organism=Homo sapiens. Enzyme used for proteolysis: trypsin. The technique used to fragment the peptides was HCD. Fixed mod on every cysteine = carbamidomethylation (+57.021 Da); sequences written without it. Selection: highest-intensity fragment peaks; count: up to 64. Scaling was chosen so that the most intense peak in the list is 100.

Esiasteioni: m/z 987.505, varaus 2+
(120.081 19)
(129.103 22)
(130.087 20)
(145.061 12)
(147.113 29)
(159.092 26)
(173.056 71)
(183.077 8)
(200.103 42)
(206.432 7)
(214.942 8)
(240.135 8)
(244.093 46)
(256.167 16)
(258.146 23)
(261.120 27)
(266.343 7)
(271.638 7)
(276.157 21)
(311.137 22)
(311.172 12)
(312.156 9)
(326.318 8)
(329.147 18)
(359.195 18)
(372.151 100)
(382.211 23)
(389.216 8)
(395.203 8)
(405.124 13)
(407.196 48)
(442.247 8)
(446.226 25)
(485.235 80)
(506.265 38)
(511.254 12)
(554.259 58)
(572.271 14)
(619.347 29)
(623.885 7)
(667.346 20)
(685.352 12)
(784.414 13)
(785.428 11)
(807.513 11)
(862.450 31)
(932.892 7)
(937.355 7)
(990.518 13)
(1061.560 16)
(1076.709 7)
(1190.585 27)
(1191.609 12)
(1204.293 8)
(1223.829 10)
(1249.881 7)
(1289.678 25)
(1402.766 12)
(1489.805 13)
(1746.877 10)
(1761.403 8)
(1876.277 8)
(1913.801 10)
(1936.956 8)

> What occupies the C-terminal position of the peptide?
That is lysine (K).

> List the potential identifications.
[Carbamyl]-EAQLSLVEAQGWLVMEK (confidence 0.99)

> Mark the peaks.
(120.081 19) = n/a
(129.103 22) = y1-H2O
(130.087 20) = y1-NH3
(145.061 12) = a1
(147.113 29) = y1
(159.092 26) = imm W
(173.056 71) = b1
(183.077 8) = n/a
(200.103 42) = internal AQ
(206.432 7) = n/a
(214.942 8) = n/a
(240.135 8) = n/a
(244.093 46) = b2
(256.167 16) = n/a
(258.146 23) = y2-H2O
(261.120 27) = n/a
(266.343 7) = n/a
(271.638 7) = n/a
(276.157 21) = y2
(311.137 22) = internal EAQ-H2O
(311.172 12) = n/a
(312.156 9) = n/a
(326.318 8) = n/a
(329.147 18) = internal EAQ
(359.195 18) = n/a
(372.151 100) = b3
(382.211 23) = n/a
(389.216 8) = n/a
(395.203 8) = n/a
(405.124 13) = n/a
(407.196 48) = y3
(442.247 8) = n/a
(446.226 25) = n/a
(485.235 80) = b4
(506.265 38) = y4
(511.254 12) = n/a
(554.259 58) = b5-H2O
(572.271 14) = b5
(619.347 29) = y5
(623.885 7) = n/a
(667.346 20) = b6-H2O
(685.352 12) = b6
(784.414 13) = b7
(785.428 11) = n/a
(807.513 11) = n/a
(862.450 31) = y7
(932.892 7) = n/a
(937.355 7) = n/a
(990.518 13) = y8
(1061.560 16) = y9
(1076.709 7) = n/a
(1190.585 27) = y10
(1191.609 12) = n/a
(1204.293 8) = n/a
(1223.829 10) = n/a
(1249.881 7) = n/a
(1289.678 25) = n/a
(1402.766 12) = n/a
(1489.805 13) = n/a
(1746.877 10) = n/a
(1761.403 8) = n/a
(1876.277 8) = n/a
(1913.801 10) = n/a
(1936.956 8) = n/a

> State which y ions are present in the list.
y1, y2, y3, y4, y5, y7, y8, y9 and y10.

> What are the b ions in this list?
b1, b2, b3, b4, b5, b6 and b7.